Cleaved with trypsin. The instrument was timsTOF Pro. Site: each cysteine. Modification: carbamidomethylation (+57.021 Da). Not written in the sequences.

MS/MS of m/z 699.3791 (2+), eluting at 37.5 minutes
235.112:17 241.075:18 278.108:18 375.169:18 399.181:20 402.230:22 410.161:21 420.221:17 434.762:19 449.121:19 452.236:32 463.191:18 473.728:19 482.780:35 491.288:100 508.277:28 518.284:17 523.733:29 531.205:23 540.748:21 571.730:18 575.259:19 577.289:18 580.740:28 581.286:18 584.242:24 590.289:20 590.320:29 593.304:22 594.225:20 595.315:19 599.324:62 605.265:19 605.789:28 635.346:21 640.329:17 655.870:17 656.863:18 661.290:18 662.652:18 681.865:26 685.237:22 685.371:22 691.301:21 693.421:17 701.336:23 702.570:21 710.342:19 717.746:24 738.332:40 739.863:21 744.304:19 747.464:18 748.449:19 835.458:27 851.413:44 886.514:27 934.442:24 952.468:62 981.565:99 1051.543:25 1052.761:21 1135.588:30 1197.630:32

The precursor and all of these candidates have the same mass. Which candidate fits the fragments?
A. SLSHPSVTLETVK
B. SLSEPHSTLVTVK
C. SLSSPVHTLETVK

It is B, SLSEPHSTLVTVK. Matched b and y fragment ions: 4 for A, 9 for B and 4 for C.

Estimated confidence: secure
Fragment ions: 491.288 [y9++], 981.565 [y9], 599.324 [y11++], 952.468 [b9], 738.332 [b7], 482.780 [y9-NH3++], 1197.630 [y11], 590.320 [y11-H2O++], 1051.543 [b10], 934.442 [b9-H2O], 635.346 [PHSTLV internal], 399.181 [b4-H2O], 710.342 [a7], 747.464 [y7], 655.870 [y12++]